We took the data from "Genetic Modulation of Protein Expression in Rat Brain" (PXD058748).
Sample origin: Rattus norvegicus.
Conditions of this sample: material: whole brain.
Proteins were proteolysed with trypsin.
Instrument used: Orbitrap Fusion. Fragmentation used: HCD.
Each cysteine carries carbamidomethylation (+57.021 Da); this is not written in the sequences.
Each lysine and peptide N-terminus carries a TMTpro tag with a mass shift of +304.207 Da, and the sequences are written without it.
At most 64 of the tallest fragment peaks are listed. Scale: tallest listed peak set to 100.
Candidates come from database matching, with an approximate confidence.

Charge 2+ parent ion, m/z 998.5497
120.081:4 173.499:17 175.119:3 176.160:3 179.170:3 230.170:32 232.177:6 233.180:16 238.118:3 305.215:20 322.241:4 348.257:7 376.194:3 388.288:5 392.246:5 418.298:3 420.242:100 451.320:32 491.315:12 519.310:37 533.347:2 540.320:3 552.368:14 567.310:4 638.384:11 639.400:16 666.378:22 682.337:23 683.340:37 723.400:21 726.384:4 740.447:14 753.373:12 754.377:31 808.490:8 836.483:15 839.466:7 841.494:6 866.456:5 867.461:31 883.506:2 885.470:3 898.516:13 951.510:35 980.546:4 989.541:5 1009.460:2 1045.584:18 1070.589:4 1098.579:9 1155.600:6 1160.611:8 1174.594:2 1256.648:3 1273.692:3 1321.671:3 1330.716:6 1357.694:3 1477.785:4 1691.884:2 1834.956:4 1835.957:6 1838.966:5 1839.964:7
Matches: {"DVFGLDFGTTSTK": 0.99}
Precursor error: +1.9 ppm
Share of listed intensity explained: 60%
Bonds covered: 12 of 12
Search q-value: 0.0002
Protein's organism: Rattus norvegicus
Observed mass: 1995.085 Da
Residues the ladder does not order: none
Fragment matches: y1 (451.320) | y2 (552.368) | y3 (639.400) | y4 (740.447) | y5 (841.494) | y6 (898.516) | y7 (1045.584) | y8 (1160.611) | y9 (1273.692) | y10 (1330.716) | y11 (1477.785) | b1 (420.242) | b2 (519.310) | b3 (666.378) | b4 (723.400) | b5 (836.483) | b6 (951.510) | b7 (1098.579) | b8 (1155.600) | b9 (1256.648) | b10 (1357.694) | a1 (392.246) | a2 (491.315) | a3 (638.384) | a5 (808.490) | a7 (1070.589) | precursor-H2O²⁺ (989.541) | immonium F (120.081) | intact tag (305.215)